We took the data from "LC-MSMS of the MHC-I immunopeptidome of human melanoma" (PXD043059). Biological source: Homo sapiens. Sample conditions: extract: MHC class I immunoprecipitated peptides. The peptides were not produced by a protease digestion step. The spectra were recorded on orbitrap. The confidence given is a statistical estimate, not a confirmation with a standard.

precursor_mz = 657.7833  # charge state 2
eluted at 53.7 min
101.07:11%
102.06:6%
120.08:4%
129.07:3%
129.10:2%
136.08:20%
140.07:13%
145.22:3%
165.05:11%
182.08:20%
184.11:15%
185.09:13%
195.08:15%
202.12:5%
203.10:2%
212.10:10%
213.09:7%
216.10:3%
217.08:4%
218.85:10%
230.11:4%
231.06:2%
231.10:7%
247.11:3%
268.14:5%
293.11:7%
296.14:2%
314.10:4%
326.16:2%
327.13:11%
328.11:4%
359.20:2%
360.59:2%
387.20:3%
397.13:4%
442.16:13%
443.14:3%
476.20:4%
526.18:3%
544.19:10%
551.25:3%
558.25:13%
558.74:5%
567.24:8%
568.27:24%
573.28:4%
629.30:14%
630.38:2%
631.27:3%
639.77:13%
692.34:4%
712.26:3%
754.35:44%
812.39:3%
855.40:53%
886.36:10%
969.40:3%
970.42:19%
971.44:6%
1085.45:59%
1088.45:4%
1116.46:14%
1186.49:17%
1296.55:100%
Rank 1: QTDDTWRTEY
Conf.: 99%
PTMs: none
Mass error: -0.3 ppm
Bonds covered: 7 of 9
Protein's organism: Homo sapiens
Residues whose order the peaks leave open: R7-E9
Ions assigned: 1085.45 = y(8), 855.40 = y(6), 754.35 = y(5), 568.27 = y(4), 136.08 = Y immonium, 182.08 = y(1), 970.42 = y(7), 1186.49 = y(9), 1116.46 = b(9)-NH3, 558.25 = b(9)-H2O^2+, 442.16 = b(4)-H2O, 327.13 = b(3)-H2O, 101.07 = a(1), 212.10 = b(2)-H2O, 544.19 = b(5)-NH3, 886.36 = b(7)-NH3, 567.24 = b(9)^2+, 213.09 = b(2)-NH3, 231.10 = TE internal, 293.11 = y(2)-H2O, 102.06 = E immonium, 558.74 = b(9)-NH3^2+, 202.12 = a(2), 230.11 = b(2), 573.28 = WRTE internal, 328.11 = b(3)-NH3, 217.08 = TD internal, 387.20 = RTE internal, 443.14 = b(4)-NH3, 551.25 = y(4)-NH3, 231.06 = DD internal, 203.10 = TE-CO internal